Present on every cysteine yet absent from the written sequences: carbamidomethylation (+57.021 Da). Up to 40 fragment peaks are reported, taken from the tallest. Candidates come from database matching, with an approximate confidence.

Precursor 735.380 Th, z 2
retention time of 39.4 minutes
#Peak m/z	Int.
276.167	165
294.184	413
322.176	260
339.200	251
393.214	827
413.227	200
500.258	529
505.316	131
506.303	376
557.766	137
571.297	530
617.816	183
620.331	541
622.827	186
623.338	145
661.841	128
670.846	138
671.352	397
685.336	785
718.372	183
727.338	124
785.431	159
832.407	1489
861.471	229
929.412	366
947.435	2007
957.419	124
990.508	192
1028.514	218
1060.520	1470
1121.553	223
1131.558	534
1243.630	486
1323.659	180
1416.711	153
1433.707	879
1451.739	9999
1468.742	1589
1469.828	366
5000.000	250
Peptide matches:
  QPLALDFNASHTR (prob. 0.99)
Formula: C64H100N20O20 | Backbone bonds with an ion: 11 of 12 | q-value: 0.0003 | Observed mass: 1468.745 Da
Assignments: 947.435 y8, 832.407 y7, 1060.520 y9, 393.214 b4-17, 685.336 y6, 1131.558 y10, 571.297 y5, 500.258 y4, 671.352 y12^2, 506.303 b5-17, 322.176 b3-17, 339.200 b3, 413.227 y3, 622.827 y11^2, 276.167 y2, 557.766 y10-17^2, 505.316 b5-18

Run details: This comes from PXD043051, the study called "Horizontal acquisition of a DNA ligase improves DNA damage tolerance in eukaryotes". The material is from Adineta vaga. Conditions of this sample: material: whole animal soluble protein extract. The digesting enzyme was trypsin. The instrument was timsTOF Pro.